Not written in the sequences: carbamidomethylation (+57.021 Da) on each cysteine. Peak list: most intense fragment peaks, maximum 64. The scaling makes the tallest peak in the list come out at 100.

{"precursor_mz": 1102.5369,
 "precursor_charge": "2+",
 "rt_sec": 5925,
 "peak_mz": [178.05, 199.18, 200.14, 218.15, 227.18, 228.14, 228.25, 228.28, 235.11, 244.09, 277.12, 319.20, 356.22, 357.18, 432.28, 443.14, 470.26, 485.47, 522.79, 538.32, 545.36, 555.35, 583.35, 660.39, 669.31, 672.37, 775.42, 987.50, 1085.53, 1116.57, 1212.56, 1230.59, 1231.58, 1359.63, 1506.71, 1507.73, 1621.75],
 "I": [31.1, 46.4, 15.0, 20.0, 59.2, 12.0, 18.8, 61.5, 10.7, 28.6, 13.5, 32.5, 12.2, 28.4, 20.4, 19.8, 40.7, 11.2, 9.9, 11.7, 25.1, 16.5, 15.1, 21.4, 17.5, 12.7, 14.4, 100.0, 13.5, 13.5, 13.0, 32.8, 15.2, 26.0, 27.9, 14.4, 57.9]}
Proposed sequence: LLENIDFEENPDDDLLTAK
Certainty: 99%
Modified residues: none; Molecular formula: C96H150N22O37; Precursor mass error: +2.7 ppm; Explained intensity: 69%; Bonds covered: 14 of 18; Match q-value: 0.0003; Measured neutral mass: 2203.059 Da; Residues the ladder does not order: E9-N10, P11-D12, A18-K19
What each peak is: 218.15 (y2); 319.20 (y3); 432.28 (y4); 545.36 (y5); 660.39 (y6); 775.42 (y7); 987.50 (y9); 1230.59 (y11); 1359.63 (y12); 1506.71 (y13); 227.18 (b2); 356.22 (b3); 470.26 (b4); 583.35 (b5); 200.14 (y2-18); 1085.53 (b9-18); 199.18 (a2); 555.35 (a5); 228.14 (int NI); 244.09 (int EN); 357.18 (int LEN); 443.14 (int PDDD); 669.31 (int PDDDLL)

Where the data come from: Species of origin: Temnothorax nylanderi. Protease: trypsin. The fragmentation method was HCD, and the measurements were made on Q Exactive HF.